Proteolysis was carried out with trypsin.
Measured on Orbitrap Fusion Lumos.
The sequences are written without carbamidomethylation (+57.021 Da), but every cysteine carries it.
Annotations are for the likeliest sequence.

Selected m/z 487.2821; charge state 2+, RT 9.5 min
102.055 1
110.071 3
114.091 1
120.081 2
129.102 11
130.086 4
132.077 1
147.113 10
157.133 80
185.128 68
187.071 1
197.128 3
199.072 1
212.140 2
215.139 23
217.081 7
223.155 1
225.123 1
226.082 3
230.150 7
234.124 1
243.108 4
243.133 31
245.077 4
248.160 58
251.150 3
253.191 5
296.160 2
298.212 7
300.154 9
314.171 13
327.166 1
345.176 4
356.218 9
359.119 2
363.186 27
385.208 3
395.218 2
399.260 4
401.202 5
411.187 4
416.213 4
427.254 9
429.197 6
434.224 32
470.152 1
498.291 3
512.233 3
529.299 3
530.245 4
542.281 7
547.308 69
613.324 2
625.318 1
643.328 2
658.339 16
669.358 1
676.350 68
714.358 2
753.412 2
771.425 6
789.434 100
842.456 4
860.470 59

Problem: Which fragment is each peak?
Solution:
m/z 147.113: y1+ +K
m/z 248.160: y2+ +T
m/z 363.186: y3+ +D
m/z 434.224: y4+ +A
m/z 547.308: y5+ +L
m/z 676.350: y6+ +E
m/z 789.434: y7+ +L
m/z 395.218: y7++
m/z 860.470: y8+ +A
m/z 185.128: b2+ +LA
m/z 298.212: b3+ +L
m/z 427.254: b4+ +E
m/z 129.102: y1-H2O+
m/z 130.086: y1-NH3+
m/z 230.150: y2-H2O+
m/z 345.176: y3-H2O+
m/z 416.213: y4-H2O+
m/z 529.299: y5-H2O+
m/z 658.339: y6-H2O+
m/z 771.425: y7-H2O+
m/z 842.456: y8-H2O+
m/z 157.133: a2+
m/z 399.260: a4+
m/z 187.071: internal AD
m/z 199.072: internal DT-H2O
m/z 215.139: internal LE-CO
m/z 217.081: internal DT
m/z 225.123: internal LE-H2O
m/z 243.133: internal LE
m/z 296.160: internal ALE-H2O
m/z 300.154: internal LAD
m/z 314.171: internal ALE
m/z 356.218: internal LEL
m/z 401.202: internal LADT
m/z 429.197: internal ELAD
m/z 102.055: Imm-E

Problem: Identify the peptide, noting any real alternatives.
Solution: LALELADTK [almost certain, 99%]

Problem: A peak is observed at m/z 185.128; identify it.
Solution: m/z 185.128 corresponds to b2+, i.e. the first 2 residues (LA), charge 1+.

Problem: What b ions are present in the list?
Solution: b2, b3 and b4.

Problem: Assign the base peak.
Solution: The peak at m/z 789.434 is y7+: the last 7 residues (LELADTK), charge 1+.

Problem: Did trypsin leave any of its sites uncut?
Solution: No site was missed.